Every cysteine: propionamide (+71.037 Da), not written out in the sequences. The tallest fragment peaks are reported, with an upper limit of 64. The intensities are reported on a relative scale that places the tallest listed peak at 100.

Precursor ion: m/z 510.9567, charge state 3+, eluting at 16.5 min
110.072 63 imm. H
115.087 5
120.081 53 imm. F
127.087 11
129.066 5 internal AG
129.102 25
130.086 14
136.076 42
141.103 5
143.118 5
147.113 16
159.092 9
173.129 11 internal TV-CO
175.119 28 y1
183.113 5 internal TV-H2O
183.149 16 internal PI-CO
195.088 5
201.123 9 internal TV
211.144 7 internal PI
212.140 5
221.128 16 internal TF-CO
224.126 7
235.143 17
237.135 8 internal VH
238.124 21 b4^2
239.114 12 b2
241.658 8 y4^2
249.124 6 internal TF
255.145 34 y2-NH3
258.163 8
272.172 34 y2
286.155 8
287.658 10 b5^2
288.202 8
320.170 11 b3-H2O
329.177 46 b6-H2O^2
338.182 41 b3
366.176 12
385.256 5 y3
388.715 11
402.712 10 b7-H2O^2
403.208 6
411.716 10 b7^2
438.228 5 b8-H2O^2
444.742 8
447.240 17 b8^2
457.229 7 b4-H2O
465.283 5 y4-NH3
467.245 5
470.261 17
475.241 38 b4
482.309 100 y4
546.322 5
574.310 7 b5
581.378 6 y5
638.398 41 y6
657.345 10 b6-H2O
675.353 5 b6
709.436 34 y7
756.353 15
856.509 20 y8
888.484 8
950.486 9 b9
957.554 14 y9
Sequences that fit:
1) HTVHVTFAGVPIPR (very high, 99%)
Molecular formula: C71H111N21O17; Theoretical neutral mass: 1529.8467 Da; Precursor mass error: +1.0 ppm; Intensity explained: 74%; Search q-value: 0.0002; Protein: Filamin-A (FLNA, P21333); Species: Homo sapiens; Neutral mass: 1529.848 Da; Order not shown by the fragments: H1-T2

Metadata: Species sampled: Homo sapiens. Conditions of this sample: material: cerebral thrombus; clinical group: acute ischemic stroke with large vessel occlusion; treatment: mechanical thrombectomy; extract: gel portion 130-40 kDa, in-gel tryptic digest. Digestion enzyme: trypsin. Instrument used: Q Exactive. Fragmentation used: HCD.